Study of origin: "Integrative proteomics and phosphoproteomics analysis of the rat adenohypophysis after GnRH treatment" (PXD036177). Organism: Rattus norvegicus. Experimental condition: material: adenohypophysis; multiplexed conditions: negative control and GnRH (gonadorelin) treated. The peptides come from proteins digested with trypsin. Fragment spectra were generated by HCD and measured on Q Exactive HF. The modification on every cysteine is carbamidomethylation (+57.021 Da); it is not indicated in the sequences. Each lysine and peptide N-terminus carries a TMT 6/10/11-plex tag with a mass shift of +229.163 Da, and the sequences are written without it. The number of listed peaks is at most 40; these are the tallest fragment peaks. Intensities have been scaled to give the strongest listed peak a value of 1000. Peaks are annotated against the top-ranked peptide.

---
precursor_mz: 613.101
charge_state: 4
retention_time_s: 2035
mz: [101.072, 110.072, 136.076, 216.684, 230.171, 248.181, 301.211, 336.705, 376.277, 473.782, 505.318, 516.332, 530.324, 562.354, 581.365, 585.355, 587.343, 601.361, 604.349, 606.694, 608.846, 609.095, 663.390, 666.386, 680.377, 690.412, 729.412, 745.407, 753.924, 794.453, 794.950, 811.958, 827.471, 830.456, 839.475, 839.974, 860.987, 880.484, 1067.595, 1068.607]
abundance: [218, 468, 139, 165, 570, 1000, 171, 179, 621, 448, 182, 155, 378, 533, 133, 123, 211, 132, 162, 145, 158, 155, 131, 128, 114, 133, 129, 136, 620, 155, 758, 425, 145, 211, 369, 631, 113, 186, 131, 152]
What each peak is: y1 = 376.277; y10++ = 753.924; whole tag = 230.171; y2 = 562.354; imm(H) = 110.072; b13++ = 811.958; imm(Q) = 101.072; b6 = 830.456; b14++ = 880.484; precursor-NH3++++ = 608.846; precursor-NH3++++ M+1 = 609.095; y4 = 827.471; y10-NH3++ = 745.407; y3 = 690.412; b5 = 729.412; y12++ = 860.987
Peptide: NVGTQTLPTRPLDHQWK 0.99
PTMs: only the fixed ones
Formula: C104[13C]8H179N29[15N]2O30
Theoretical neutral mass: 2448.3643 Da
Protein: non-specific serine/threonine protein kinase (Cdc42bpg, D3Z837)
Residues: 720-736
Species: Rattus norvegicus
Stretches of unproven order: N1-Q5, P8-D13